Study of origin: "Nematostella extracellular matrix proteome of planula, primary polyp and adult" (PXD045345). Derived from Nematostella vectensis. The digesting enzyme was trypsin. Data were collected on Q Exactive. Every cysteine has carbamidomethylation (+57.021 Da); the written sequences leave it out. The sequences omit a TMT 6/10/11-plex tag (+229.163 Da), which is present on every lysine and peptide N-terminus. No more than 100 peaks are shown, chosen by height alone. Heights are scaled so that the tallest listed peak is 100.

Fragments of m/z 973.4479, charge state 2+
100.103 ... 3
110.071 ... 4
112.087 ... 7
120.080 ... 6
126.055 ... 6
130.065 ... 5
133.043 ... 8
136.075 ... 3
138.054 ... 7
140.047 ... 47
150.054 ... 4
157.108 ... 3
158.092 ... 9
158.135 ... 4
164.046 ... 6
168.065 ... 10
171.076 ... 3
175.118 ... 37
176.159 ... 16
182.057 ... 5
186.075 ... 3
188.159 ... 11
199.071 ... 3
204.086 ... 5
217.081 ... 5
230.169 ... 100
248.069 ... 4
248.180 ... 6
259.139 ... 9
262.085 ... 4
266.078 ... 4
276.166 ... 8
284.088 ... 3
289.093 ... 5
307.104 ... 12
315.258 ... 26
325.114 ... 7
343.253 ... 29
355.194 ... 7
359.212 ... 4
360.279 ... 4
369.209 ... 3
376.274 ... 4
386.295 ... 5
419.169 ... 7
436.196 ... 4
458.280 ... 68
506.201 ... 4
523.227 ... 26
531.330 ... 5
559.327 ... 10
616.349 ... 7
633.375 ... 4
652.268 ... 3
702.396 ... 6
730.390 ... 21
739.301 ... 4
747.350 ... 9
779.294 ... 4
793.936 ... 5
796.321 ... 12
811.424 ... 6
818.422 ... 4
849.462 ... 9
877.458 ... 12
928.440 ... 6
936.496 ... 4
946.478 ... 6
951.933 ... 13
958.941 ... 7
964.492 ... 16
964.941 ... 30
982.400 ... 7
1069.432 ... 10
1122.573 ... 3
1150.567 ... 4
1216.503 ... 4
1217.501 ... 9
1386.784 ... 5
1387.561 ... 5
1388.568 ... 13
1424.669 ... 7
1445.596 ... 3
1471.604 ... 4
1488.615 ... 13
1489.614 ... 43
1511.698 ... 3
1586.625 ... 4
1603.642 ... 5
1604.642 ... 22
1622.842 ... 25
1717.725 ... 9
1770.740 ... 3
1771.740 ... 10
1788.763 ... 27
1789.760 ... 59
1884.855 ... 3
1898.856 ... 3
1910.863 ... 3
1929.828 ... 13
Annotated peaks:
y1 +R: 175.118
y2 +T: 276.166
y3 +C: 436.196
y4 +S: 523.227
y5 +E: 652.268
y6 +S: 739.301
y7 +G: 796.321
y8 +W: 982.400
y9 +S: 1069.432
y10 +F: 1216.503
y12 +GN: 1387.561
y13 +T: 1488.615
y14 +D: 1603.642
b1 +L: 343.253
b2 +D: 458.280
b3 +T: 559.327
b4 +G: 616.349
b5 +N: 730.390
b6 +F: 877.458
b7 +S: 964.492
b8 +W: 1150.567
y1-H2O: 157.108
y1-NH3: 158.092
y2-NH3: 259.139
y3-NH3: 419.169
y4-NH3: 506.201
y7-NH3: 779.294
y14-NH3: 1586.625
b7-H2O: 946.478
a1: 315.258
a3: 531.330
a5: 702.396
a6: 849.462
a7: 936.496
a8: 1122.573
imm(R-NH3): 112.087
imm(F): 120.080
imm(C(cam)): 133.043
cleaved tag: 230.169
Proposed peptides:
1. LDTGNFSWGSESCTR, secure
Mods: only the fixed ones
Calculated monoisotopic mass: 1944.8839 Da
Error: -1.4 ppm
Intensity explained: 48%
Precursor neutral mass: 1944.881 Da
Stretches of unproven order: none